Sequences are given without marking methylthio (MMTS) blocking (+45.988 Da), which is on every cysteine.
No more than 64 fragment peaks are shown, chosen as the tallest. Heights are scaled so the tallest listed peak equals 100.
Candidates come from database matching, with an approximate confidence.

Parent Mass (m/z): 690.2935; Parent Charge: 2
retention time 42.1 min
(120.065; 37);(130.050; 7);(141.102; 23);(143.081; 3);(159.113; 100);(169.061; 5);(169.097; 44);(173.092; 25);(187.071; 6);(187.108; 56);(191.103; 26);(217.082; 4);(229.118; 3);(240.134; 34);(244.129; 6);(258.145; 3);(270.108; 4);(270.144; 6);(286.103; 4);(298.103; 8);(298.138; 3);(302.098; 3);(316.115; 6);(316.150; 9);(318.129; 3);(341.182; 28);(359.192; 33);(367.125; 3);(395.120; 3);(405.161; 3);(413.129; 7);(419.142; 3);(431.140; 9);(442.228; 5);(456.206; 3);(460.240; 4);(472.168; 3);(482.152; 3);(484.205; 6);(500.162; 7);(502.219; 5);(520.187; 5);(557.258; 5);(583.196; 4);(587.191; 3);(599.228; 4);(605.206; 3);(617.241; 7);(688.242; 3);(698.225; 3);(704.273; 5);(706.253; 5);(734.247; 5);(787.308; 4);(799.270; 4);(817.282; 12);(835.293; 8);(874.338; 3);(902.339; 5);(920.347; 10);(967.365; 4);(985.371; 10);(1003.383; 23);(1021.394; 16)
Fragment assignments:
- 159.113: a2
- 187.108: b2
- 169.097: b2-18
- 120.065: y1
- 240.134: PAA internal
- 359.192: y4
- 341.182: y4-18
- 191.103: y2
- 173.092: y2-18
- 1003.383: b10-18
- 1021.394: b10
- 920.347: b9
- 316.150: b3
- 431.140: EGED internal
- 298.103: EGE-18 internal
- 617.241: b6
- 244.129: y3-18
- 270.144: TPA internal
- 187.071: EG internal
- 316.115: EGE internal
- 484.205: b5-18
- 502.219: b5
- 442.228: y5-18
- 557.258: y6-18
- 704.273: b7
- 902.339: b9-18
- 169.061: EG-18 internal
- 599.228: b6-18
- 787.308: b8-18
- 217.082: TD internal
- 460.240: y5
- 302.098: GED internal
- 298.138: b3-18
- 318.129: TDT internal
- 405.161: STDT internal
- 143.081: AA internal
- 419.142: DSTD internal
- 229.118: VE internal
Proposed peptide: SVEGEDSTDTPAAT (very high)
Calculated mass: 1378.5736 Da; Intensity explained: 79%; Bonds covered: 9 of 13; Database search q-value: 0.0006; Protein: ADP,ATP carrier protein (AXG93_3491s1200, A0A176VMV4); Protein positions: 698-711; Order not fixed by the main ion series: S1-V2, G4-E5, T8-D9, P11-A12

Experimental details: The sample derives from Marchantia polymorpha. The digest was prepared with trypsin. Instrument: Orbitrap Exploris 480 (fragmentation by HCD).